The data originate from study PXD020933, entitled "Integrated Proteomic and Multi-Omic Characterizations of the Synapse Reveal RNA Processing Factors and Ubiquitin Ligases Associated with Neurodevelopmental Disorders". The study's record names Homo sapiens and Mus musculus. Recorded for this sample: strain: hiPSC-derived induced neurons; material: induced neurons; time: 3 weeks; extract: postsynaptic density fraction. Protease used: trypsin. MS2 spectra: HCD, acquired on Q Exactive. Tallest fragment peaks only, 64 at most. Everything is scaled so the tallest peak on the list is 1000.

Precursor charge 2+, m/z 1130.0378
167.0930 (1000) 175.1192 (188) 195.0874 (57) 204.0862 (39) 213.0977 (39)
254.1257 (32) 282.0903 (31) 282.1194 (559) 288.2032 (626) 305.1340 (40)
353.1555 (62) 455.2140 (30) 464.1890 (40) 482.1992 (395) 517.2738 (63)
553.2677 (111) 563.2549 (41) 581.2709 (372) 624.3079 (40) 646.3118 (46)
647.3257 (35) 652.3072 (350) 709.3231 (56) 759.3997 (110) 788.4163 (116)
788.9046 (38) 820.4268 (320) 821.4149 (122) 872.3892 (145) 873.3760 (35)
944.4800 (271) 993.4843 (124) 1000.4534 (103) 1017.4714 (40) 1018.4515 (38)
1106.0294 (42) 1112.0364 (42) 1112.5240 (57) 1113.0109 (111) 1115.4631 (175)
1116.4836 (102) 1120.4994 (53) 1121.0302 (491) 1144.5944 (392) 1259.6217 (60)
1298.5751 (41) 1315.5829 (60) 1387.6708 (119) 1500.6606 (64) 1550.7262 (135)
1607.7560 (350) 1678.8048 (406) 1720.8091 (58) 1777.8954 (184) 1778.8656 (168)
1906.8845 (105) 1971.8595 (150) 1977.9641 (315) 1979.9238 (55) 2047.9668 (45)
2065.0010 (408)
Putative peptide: H[+57.0215]SAEVAGYQDSIGQLENDLR (prob. 0.80); alternatively [+57.0215]-HSAEVAGYQDSIGQLENDLR (prob. 0.10)
These differ only in where the modification sits.
Measured neutral mass: 2258.061 Da
Labelled peaks, taking the likeliest candidate:
167.0930 (1000)(a1) 175.1192 (188)(y1) 195.0874 (57)(?) 204.0862 (39)(?) 213.0977 (39)(?)
254.1257 (32)(a2) 282.0903 (31)(?) 282.1194 (559)(b2) 288.2032 (626)(y2) 305.1340 (40)(?)
353.1555 (62)(b3) 455.2140 (30)(?) 464.1890 (40)(b4-H2O) 482.1992 (395)(b4) 517.2738 (63)(y4)
553.2677 (111)(?) 563.2549 (41)(b5-H2O) 581.2709 (372)(b5) 624.3079 (40)(a6) 646.3118 (46)(y5)
647.3257 (35)(?) 652.3072 (350)(b6) 709.3231 (56)(b7) 759.3997 (110)(y6) 788.4163 (116)(?)
788.9046 (38)(?) 820.4268 (320)(?) 821.4149 (122)(?) 872.3892 (145)(b8) 873.3760 (35)(?)
944.4800 (271)(y8) 993.4843 (124)(?) 1000.4534 (103)(b9) 1017.4714 (40)(?) 1018.4515 (38)(?)
1106.0294 (42)(?) 1112.0364 (42)(?) 1112.5240 (57)(?) 1113.0109 (111)(?) 1115.4631 (175)(b10)
1116.4836 (102)(?) 1120.4994 (53)(?) 1121.0302 (491)(precursor-H2O++) 1144.5944 (392)(y10) 1259.6217 (60)(y11)
1298.5751 (41)(b12-NH3) 1315.5829 (60)(b12) 1387.6708 (119)(y12) 1500.6606 (64)(b14) 1550.7262 (135)(y13)
1607.7560 (350)(y14) 1678.8048 (406)(y15) 1720.8091 (58)(?) 1777.8954 (184)(y16) 1778.8656 (168)(?)
1906.8845 (105)(y17) 1971.8595 (150)(b18) 1977.9641 (315)(y18) 1979.9238 (55)(?) 2047.9668 (45)(y19-NH3)
2065.0010 (408)(y19)